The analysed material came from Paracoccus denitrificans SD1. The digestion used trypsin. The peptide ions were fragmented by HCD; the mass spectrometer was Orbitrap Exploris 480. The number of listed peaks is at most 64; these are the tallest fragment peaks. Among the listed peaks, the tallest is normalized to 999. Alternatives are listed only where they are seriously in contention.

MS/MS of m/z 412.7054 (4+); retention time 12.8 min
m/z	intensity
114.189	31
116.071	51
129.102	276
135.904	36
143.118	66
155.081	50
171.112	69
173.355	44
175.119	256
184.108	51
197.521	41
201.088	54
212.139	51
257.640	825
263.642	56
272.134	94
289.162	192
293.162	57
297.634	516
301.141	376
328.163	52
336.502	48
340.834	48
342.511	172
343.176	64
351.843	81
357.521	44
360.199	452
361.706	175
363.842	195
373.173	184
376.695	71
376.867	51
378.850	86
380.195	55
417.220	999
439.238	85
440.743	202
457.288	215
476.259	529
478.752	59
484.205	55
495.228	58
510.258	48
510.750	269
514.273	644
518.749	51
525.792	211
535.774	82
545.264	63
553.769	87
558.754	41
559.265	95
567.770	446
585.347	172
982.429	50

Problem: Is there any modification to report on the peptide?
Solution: Yes, specifically oxidation on M1.

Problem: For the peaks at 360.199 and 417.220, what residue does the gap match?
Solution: It works out to 57.021, which fits glycine (G) (residue mass 57.021).

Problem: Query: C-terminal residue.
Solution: R, that is, arginine.

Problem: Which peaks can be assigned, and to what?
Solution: 175.119 = y1, 289.162 = y2, 360.199 = y3, 417.220 = y4, 514.273 = y5, 257.640 = y5(2+), 263.642 = b4(2+), 328.163 = b5(2+), 510.750 = b8(2+), 340.834 = b8(3+), 567.770 = b9(2+), 378.850 = b9(3+), 272.134 = y2-NH3, 343.176 = y3-NH3, 212.139 = b2-CH4SO, 155.081 = internal PG, 380.195 = internal LHE

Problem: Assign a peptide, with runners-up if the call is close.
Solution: M(+15.99)KLHELHDNPGANR (confidence 98%)

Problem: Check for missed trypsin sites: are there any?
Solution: Total missed: 1 (after K2).

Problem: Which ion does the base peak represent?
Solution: Assignment for m/z 417.220: y4, i.e. the last 4 residues (GANR), charge 1+.